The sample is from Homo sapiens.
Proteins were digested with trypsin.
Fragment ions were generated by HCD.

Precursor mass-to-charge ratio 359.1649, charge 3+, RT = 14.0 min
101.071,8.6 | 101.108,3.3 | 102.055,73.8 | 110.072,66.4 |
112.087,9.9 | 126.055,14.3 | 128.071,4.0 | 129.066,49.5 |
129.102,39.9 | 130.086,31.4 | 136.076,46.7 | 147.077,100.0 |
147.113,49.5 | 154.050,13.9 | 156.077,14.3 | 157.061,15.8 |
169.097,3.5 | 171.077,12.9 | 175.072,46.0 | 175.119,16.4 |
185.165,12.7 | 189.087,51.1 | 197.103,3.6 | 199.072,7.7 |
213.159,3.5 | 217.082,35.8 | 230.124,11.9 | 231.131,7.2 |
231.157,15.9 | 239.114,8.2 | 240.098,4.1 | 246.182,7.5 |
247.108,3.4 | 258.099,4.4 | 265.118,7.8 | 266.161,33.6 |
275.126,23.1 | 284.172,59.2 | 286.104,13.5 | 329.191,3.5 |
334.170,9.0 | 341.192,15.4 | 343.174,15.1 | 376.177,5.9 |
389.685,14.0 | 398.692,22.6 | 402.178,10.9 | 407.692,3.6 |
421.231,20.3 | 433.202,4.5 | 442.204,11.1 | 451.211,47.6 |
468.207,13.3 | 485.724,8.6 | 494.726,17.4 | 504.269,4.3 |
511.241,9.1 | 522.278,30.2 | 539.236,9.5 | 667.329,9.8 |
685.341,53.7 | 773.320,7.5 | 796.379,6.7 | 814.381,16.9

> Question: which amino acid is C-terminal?
Lysine (K).

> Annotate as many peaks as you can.
147.077 -> a2 | 102.055 -> imm(E) | 110.072 -> imm(H) | 284.172 -> y2 | 685.341 -> y5 | 189.087 -> int. SE-CO | 147.113 -> y1 | 451.211 -> y7²⁺ | 136.076 -> imm(Y) | 175.072 -> b2 | 129.102 -> y1-H2O | 217.082 -> int. SE | 266.161 -> y2-H2O | 130.086 -> y1-NH3 | 522.278 -> y4 | 275.126 -> int. HH | 398.692 -> y6-H2O²⁺ | 421.231 -> y3 | 494.726 -> y8²⁺ | 814.381 -> y6 | 157.061 -> b2-H2O | 343.174 -> y5²⁺ | 442.204 -> y7-H2O²⁺ | 402.178 -> int. YTH | 667.329 -> y5-H2O | 539.236 -> int. YTHH | 334.170 -> y5-H2O²⁺ | 485.724 -> y8-H2O²⁺ | 239.114 -> int. TH | 265.118 -> int. YT | 199.072 -> int. SE-H2O | 796.379 -> y6-H2O | 504.269 -> y4-H2O | 407.692 -> y6²⁺ | 247.108 -> int. YT-H2O | 101.108 -> imm(K)

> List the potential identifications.
SSSEYTHHK (prob. 99%)

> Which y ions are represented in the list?
y1, y2, y3, y4, y5, y6, y7 and y8.